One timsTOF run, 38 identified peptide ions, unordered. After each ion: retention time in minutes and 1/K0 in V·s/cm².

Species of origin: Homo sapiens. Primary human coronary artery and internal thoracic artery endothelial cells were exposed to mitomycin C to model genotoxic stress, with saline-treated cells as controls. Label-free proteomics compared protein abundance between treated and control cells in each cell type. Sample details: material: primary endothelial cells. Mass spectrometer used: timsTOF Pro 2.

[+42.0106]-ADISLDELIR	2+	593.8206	57.7	0.897
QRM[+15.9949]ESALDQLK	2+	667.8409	13.6	0.970
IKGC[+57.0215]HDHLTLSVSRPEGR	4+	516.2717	12.1	0.835
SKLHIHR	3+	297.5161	5.5	0.664
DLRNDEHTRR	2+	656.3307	5.4	0.915
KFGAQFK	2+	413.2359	8.7	0.754
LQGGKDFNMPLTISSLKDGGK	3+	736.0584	37.7	0.999
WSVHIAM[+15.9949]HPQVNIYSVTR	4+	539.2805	35.3	0.870
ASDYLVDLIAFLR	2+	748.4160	63.7	1.051
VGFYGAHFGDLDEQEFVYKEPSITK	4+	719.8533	46.8	0.901
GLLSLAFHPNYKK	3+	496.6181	34.1	0.775
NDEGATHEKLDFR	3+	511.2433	12.1	0.808
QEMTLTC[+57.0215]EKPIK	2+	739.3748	16.3	0.995
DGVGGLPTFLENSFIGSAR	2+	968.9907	60.7	1.132
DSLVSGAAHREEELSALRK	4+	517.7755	23.0	0.788
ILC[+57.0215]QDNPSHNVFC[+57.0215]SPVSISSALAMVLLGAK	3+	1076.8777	63.6	1.113
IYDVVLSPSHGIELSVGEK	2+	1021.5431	46.2	1.215
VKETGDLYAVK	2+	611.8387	13.2	0.950
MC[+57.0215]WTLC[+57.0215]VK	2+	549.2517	35.9	0.856
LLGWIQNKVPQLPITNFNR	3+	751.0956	56.1	0.897
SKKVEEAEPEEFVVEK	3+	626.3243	18.0	0.839
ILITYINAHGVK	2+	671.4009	30.0	1.005
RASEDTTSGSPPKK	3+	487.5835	5.2	0.793
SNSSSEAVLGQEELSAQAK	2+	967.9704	22.8	1.124
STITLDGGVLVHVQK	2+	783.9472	34.5	1.090
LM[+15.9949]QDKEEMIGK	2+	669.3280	9.8	1.002
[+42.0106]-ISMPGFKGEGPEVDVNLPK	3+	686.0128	47.0	0.974
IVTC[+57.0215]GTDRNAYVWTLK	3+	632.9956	32.0	0.884
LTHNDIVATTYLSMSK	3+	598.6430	33.5	0.895
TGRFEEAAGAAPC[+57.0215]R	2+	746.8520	10.6	0.983
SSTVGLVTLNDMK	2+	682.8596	35.5	0.964
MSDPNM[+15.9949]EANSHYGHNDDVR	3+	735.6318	8.1	0.890
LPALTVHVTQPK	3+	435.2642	26.8	0.799
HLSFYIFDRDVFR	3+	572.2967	50.3	0.840
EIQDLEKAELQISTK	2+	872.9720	31.6	1.125
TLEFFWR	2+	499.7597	49.6	0.807
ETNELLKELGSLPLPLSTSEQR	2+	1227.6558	59.9	1.315
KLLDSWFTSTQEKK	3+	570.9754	31.3	0.848